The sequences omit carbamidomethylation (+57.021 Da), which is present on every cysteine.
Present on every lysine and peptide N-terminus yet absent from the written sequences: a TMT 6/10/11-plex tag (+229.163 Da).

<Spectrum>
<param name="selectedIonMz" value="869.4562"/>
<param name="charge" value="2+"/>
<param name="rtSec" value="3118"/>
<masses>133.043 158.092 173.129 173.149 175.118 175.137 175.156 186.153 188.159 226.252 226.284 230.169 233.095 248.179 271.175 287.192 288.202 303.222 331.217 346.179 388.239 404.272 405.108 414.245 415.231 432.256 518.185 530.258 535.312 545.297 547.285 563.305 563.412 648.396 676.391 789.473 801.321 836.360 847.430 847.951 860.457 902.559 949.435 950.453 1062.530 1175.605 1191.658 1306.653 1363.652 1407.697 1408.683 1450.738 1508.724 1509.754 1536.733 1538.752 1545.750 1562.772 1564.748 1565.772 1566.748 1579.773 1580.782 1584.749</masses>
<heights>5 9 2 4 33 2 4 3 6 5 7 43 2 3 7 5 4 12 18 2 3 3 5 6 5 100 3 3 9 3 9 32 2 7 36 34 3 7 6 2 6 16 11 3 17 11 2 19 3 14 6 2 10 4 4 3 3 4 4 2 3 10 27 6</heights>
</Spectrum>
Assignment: TTMILLCEDGSLR (0.99)
Share of listed intensity explained: 76% | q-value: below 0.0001 | Source protein: E3 ubiquitin-protein ligase UBR4 (UBR4, Q5T4S7) | Location: 2228-2240 | Neutral mass: 1736.898 Da | Order not shown by the fragments: T2-M3, C7-E8, G10-S11
Fragment annotation: [(133.043, "Imm-C(cam)"), (158.092, "y1-NH3"), (175.118, "y1"), (230.169, "intact tag"), (233.095, "int. TM"), (271.175, "y2-NH3"), (288.202, "y2"), (303.222, "a1"), (331.217, "b1"), (346.179, "int. TMI"), (404.272, "a2"), (405.108, "int. CED"), (414.245, "y4-H2O"), (415.231, "y4-NH3"), (432.256, "y4"), (530.258, "y5-NH3"), (535.312, "a3"), (545.297, "b3-H2O"), (547.285, "y5"), (563.305, "b3"), (648.396, "a4"), (676.391, "b4"), (789.473, "b5"), (836.360, "y7"), (860.457, "p-H2O^2"), (902.559, "b6"), (949.435, "y8"), (1062.530, "y9"), (1175.605, "y10"), (1306.653, "b9"), (1407.697, "y12")]

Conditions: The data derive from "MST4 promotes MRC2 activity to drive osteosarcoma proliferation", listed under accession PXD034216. The analysed material came from Homo sapiens. Experimental condition: strain: SaOS-2; material: osteosarcoma cells; tmt mix: MST4 overexpression and empty vector control, three replicates each. The peptides result from digestion with trypsin. Spectra were recorded on Orbitrap Fusion using HCD fragmentation.